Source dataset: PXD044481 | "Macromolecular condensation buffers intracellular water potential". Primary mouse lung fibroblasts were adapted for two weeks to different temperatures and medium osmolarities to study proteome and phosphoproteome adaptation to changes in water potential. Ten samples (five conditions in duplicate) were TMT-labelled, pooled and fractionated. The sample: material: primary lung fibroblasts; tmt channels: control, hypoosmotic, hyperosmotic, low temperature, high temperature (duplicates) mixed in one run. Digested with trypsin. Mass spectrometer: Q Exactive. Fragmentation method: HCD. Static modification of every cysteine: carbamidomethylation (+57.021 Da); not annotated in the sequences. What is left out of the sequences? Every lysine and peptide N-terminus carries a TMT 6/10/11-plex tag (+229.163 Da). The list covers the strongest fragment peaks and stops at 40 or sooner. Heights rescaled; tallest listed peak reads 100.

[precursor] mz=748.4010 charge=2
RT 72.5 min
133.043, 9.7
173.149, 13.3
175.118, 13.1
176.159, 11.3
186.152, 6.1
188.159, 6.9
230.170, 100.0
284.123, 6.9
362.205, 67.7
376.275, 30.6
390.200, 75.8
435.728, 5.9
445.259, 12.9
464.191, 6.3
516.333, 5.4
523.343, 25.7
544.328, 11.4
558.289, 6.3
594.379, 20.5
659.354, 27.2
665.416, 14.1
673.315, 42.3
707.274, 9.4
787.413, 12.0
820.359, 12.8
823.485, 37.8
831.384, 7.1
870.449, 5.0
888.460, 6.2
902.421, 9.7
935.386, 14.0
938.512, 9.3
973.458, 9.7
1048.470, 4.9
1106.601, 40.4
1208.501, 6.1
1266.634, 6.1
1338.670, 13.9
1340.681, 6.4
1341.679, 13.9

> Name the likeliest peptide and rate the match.
- CPADGTAAFK (99%)

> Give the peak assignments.
immonium C(cam) at 133.043, whole tag at 230.170, internal-PAD at 284.123, a1 at 362.205, y1 at 376.275, b1 at 390.200, y2 at 523.343, b3 at 558.289, y3 at 594.379, y4 at 665.416, b4 at 673.315, y6 at 823.485, b6 at 831.384, b7 at 902.421, y7 at 938.512, b8 at 973.458, y9 at 1106.601
Likely also present: TNVDQTM[Oxidation]CLDINECER (3+, m/z 748.33): y1 at 175.118, b2 at 445.259, y3 at 464.191, b3 at 544.328, b4 at 659.354, y5 at 707.274, b5 at 787.413, y6 at 820.359, b6 at 888.460, y7 at 935.386, y8 at 1048.470, y9 at 1208.501